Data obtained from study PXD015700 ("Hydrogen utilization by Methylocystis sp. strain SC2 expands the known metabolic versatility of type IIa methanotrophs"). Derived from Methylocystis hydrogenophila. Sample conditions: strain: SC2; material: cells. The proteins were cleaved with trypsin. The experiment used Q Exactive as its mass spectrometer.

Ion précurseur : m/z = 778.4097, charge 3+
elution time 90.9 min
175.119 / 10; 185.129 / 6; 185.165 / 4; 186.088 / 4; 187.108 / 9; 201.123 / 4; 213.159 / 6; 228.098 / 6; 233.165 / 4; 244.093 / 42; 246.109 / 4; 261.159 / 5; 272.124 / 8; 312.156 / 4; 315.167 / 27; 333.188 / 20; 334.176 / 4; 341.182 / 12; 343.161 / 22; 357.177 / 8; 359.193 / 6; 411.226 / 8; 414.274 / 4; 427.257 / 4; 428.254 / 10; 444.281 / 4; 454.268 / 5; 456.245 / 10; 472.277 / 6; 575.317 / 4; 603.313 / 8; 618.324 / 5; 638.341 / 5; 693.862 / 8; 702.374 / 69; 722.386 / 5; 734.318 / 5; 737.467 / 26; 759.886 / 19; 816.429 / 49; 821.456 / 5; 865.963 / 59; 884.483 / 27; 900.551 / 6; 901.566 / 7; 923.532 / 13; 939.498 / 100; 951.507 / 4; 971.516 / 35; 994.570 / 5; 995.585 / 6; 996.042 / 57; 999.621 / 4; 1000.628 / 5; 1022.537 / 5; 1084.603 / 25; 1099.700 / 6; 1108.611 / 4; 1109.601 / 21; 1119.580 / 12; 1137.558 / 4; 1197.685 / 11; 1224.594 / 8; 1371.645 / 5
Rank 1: AGDVLFVIDQRPYQIAVDSAR - 99%
Mass error: -4.4 ppm; Cleavages seen: 11 of 20; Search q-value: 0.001
Peak identities: 175.119 (y1), 333.188 (y3), 618.324 (y6), 1119.580 (y10), 638.341 (y11++), 759.886 (y13++), 816.429 (y14++), 865.963 (y15++), 939.498 (y16++), 996.042 (y17++), 244.093 (b3), 343.161 (b4), 456.245 (b5), 603.313 (b6), 693.862 (y12-NH3++), 315.167 (a4), 428.254 (a5), 575.317 (a6), 185.129 (int IA), 185.165 (int VL-CO), 213.159 (int VL), 233.165 (int LF-CO), 261.159 (int LF), 272.124 (int GDV), 357.177 (int IDQ)
Likely also present: SASLLLSPELVEAAR (2+, m/z 778.44): 246.109 (b3), 359.193 (b4), 472.277 (b5), 884.483 (y8), 971.516 (y9), 1084.603 (y10), 1197.685 (y11)